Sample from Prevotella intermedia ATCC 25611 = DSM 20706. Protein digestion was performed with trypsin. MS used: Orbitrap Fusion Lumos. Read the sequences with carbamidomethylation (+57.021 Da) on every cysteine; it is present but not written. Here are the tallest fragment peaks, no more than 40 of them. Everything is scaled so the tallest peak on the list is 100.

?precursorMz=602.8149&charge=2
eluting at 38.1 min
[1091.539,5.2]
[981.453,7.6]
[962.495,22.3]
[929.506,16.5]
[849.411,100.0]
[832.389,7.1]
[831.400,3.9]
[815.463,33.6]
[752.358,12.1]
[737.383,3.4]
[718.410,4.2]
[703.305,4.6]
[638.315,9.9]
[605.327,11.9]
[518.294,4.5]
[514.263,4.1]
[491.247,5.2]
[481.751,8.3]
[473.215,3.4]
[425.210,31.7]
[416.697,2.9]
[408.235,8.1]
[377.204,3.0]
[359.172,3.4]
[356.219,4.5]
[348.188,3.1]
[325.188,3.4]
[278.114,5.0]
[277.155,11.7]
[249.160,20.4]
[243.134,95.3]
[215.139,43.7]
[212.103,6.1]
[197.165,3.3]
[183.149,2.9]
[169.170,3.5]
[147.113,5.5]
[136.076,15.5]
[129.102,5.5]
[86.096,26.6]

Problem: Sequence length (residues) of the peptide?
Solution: Its length is 10 residues.

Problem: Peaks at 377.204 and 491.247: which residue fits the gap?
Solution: Here the gap is 114.043, a match for asparagine (N) with its residue mass of 114.043.

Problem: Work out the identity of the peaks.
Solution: 86.096 -> Imm-L/I; 129.102 -> y1-H2O; 147.113 -> y1; 212.103 -> internal PN; 215.139 -> a2; 243.134 -> b2; 325.188 -> internal LPN; 356.219 -> b3; 359.172 -> internal PNF; 377.204 -> y3; 416.697 -> y7-NH3^2+; 425.210 -> y7^2+; 473.215 -> internal PNFN; 481.751 -> y8^2+; 491.247 -> y4; 638.315 -> y5; 703.305 -> internal PNFNTE; 752.358 -> y6; 831.400 -> y7-H2O; 832.389 -> y7-NH3; 849.411 -> y7; 962.495 -> y8; 1091.539 -> y9

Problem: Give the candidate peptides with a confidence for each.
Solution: LELPNFNTEK (prob. 99%)

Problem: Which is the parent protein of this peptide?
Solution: BspA family leucine-rich repeat surface protein (CUB97_00950, A0A2M8M6Z6), residues 249 to 258; the same sequence is also encoded elsewhere (other genes: 10).

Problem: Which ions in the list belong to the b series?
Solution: b2 and b3.

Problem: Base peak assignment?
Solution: m/z 849.411 corresponds to y7, i.e. the last 7 residues (PNFNTEK), charge 1+.

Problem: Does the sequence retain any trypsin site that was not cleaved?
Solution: Zero missed sites.